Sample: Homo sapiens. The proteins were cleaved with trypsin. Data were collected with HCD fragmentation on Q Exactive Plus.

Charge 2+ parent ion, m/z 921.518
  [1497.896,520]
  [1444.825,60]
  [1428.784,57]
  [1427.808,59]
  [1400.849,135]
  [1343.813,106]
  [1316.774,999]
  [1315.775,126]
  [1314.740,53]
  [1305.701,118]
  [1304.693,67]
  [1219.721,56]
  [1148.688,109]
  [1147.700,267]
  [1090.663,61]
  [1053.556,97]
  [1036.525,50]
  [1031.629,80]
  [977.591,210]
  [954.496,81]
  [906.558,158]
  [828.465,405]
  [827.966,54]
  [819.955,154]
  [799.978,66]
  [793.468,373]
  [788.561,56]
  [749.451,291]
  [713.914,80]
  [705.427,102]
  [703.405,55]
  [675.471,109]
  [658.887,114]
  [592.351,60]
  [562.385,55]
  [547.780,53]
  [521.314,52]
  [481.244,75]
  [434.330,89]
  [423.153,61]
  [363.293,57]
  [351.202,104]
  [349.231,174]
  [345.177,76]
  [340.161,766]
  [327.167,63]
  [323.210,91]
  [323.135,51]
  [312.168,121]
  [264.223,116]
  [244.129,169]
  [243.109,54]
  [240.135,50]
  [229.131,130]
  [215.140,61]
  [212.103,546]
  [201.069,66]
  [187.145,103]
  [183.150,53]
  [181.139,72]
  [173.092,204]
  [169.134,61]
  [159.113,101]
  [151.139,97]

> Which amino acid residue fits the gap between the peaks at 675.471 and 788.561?
Gap: 113.090 | Match: leucine or isoleucine (L/I) | Residue mass: 113.084

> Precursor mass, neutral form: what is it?
(m/z − 1.00728) × 2 = 1841.021 Da.

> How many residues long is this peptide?
Residue count: 17.

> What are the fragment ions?
151.139 -> y1 +K(+4.03) | 264.223 -> y2 +L | 363.293 -> y3 +V | 434.330 -> y4 +A | 562.385 -> y5 +Q | 675.471 -> y6 +L | 788.561 -> y7 +I | 1031.629 -> y9 +NE | 1219.721 -> y11 +ST | 1316.774 -> y12 +P | 658.887 -> y12++ | 1444.825 -> y13 +Q | 828.465 -> y15++ +PN | 1427.808 -> y13-NH3 | 713.914 -> y13-H2O++ | 819.955 -> y15-NH3++ | 159.113 -> a2 | 340.161 -> internal PNQ

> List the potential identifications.
SVPNQPSTNEILQAVLK(+4.03) (confident, 99%)